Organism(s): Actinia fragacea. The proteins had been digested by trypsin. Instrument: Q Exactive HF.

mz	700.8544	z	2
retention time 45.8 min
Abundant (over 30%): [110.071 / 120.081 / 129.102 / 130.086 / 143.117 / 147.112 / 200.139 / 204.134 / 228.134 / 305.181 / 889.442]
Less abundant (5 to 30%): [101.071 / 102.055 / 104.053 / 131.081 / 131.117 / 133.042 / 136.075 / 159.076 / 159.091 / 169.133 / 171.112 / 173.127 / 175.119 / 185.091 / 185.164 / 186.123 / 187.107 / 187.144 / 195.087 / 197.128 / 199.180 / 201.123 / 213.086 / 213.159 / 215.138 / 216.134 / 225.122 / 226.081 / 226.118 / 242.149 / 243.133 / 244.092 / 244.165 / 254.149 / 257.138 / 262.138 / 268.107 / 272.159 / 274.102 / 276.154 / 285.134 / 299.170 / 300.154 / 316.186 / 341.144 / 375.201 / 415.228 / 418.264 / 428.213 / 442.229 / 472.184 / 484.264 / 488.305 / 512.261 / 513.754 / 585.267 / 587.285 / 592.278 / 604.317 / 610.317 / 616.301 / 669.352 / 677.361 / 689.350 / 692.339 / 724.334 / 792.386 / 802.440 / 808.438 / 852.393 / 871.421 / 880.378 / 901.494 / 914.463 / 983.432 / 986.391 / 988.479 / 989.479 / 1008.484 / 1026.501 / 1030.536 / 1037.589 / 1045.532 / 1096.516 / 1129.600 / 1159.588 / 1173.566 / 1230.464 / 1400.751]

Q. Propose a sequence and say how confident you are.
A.
1. NLFHPDQMLTGK (high, 99%)

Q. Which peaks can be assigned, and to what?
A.
101.071,imm. Q
104.053,imm. M
110.071,imm. H
120.081,imm. F
129.102,y1-H2O
130.086,y1-NH3
131.081,int(TG-CO)
147.112,y1
159.076,int(TG)
185.091,int(PD-CO)
186.123,y2-H2O
187.107,y2-NH3
187.144,int(LT-CO)
197.128,int(LT-H2O)
200.139,a2
204.134,y2
213.086,int(PD)
215.138,int(LT)
228.134,b2
244.092,int(DQ)
254.149,int(LTG-H2O)
257.138,int(FH-CO)
272.159,int(LTG)
285.134,int(FH)
305.181,y3
341.144,int(PDQ)
375.201,b3
418.264,y4
472.184,int(PDQM)
484.264,a4
512.261,b4
513.754,y9++
585.267,int(PDQML)
587.285,y10++
592.278,b5-NH3
677.361,y6
692.339,parent-NH3++
724.334,b6
792.386,y7
852.393,b7
871.421,y8-H2O
889.442,y8
983.432,b8
1008.484,y9-H2O
1026.501,y9
1096.516,b9
1173.566,y10

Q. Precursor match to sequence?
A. The computed m/z is 700.8532; the error is therefore +1.7 ppm.

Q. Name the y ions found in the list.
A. y1, y2, y3, y4, y6, y7, y8, y9 and y10.

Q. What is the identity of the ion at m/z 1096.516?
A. You are looking at b9 at m/z 1096.516, which corresponds to the first 9 residues (NLFHPDQML), charge 1+.